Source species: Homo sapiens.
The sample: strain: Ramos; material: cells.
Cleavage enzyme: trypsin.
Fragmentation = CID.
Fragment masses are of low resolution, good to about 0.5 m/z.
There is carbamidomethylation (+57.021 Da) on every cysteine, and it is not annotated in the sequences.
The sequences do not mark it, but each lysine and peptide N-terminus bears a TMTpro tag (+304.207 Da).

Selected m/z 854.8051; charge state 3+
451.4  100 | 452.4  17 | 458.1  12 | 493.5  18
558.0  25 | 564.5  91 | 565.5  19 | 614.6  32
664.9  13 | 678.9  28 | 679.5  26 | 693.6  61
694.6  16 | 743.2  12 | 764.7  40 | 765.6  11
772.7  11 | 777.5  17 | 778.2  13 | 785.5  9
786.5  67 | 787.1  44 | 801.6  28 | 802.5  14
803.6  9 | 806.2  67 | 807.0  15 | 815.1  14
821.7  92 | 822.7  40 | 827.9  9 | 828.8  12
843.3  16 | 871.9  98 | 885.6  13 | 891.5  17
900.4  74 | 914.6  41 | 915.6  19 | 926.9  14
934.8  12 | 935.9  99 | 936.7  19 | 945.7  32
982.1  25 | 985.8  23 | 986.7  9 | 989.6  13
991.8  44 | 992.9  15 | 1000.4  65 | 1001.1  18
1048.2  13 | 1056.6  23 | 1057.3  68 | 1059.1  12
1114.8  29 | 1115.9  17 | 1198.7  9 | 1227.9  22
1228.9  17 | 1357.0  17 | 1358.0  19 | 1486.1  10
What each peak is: 451.4 = y1+ +K; 564.5 = y2+ +L; 693.6 = y3+ +E; 764.7 = y4+ +A; 821.7 = y5+ +G; 934.8 = y6+ +L; 991.8 = y7+ +G; 801.6 = b4+; 914.6 = b5+ +I; 985.8 = b6+ +A; 1114.8 = b7+ +E; 1227.9 = b8+ +L; 614.6 = b8++; 1357.0 = b9+ +E; 678.9 = b9++; 743.2 = b10++ +Q; 786.5 = b11++ +S; 815.1 = b12++ +G; 871.9 = b13++ +L; 900.4 = b14++ +G; 935.9 = b15++ +A; 1000.4 = b16++ +E; 1056.6 = b17++ +L; 777.5 = b11-H2O++; 806.2 = b12-H2O++; 452.4 = y1+ isotope; 565.5 = y2+ isotope; 694.6 = y3+ isotope; 765.6 = y4+ isotope; 802.5 = b4+ isotope; 822.7 = y5+ isotope; 915.6 = b5+ isotope; 986.7 = b6+ isotope; 992.9 = y7+ isotope; 1115.9 = b7+ isotope; 1228.9 = b8+ isotope
Call: YM[+15.9949]SVIAELEQSGLGAELK
Reliability: 0.99
Competing matches: nothing close
Theoretical neutral mass: 2561.3908 Da; Mass error: +1.0 ppm; Protein: ATP synthase mitochondrial F1 complex assembly factor 1 (ATPAF1, Q5TC12); Residues: 303-320; Organism: Homo sapiens; Neutral mass: 2561.393 Da; Order taken from the database: Y1-V4